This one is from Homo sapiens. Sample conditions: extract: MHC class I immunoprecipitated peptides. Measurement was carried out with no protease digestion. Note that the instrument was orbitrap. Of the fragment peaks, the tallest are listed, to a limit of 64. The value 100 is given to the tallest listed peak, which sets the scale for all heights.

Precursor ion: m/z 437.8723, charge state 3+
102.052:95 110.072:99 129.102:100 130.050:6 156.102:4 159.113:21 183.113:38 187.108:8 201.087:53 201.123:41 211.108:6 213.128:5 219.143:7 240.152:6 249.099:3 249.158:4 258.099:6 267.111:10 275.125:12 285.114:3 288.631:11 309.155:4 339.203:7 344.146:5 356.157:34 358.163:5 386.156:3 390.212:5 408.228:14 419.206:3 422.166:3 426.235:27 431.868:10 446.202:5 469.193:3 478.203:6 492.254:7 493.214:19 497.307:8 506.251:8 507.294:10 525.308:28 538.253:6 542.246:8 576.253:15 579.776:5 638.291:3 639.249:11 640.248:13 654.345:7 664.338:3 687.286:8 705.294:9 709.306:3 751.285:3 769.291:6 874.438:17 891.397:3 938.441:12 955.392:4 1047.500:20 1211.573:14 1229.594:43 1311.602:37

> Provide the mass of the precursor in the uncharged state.
Result 1310.595 Da; calc: (m/z − 1.00728) × 3.

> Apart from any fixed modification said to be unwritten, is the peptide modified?
Yes. Mods: oxidation on M7.

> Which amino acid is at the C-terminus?
It is alanine (A).

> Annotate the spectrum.
H immonium	110.072
y2-H2O	201.087
a2	201.123
b2-H2O	211.108
b3-H2O	339.203
y3	356.157
b4-H2O	426.235
prec-H2O+++	431.868
y8-CH4SO++	446.202
y8-H2O++	469.193
y8++	478.203
y4	493.214
b5-H2O	525.308
b9-H2O++	538.253
y9++	542.246
y5-CH4SO	576.253
y5	640.248
b6-H2O	654.345
y6-CH4SO	705.294
y6-H2O	751.285
y6	769.291
y8-CH4SO	891.397
b8-H2O	938.441
y8	955.392
prec	1311.602

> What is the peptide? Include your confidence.
EVKSVEM[+15.9949]HHEA - 99%

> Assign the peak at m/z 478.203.
m/z 478.203 is due to y8++, that is, the last 8 residues (SVEMHHEA), charge 2+.

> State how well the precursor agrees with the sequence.
Computed m/z 437.8714, giving +2.0 ppm error.

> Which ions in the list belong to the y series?
y3, y4, y5, y6, y8 and y9.

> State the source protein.
Elongation factor 1-alpha 1 (EEF1A1, P68104), residues 288 to 298; number of other genes with the same peptide: 2.